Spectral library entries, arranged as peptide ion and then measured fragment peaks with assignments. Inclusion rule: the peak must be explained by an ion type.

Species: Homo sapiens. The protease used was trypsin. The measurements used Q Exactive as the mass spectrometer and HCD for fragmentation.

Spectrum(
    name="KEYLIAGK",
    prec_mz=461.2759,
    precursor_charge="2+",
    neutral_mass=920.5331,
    Mz=np.array([186.124, 204.135, 240.134, 257.161, 258.144, 275.172, 388.255, 452.763, 501.340, 664.402, 793.449]),
    rel_int=np.array([25, 72, 38, 33, 61, 100, 26, 42, 15, 61, 67]),
    label=["y2-H2O", "y2", "b2-H2O", "y3-H2O", "b2", "y3", "y4", "precursor-NH3^2+", "y5", "y6", "y7"]
)
Confidence in the match: secure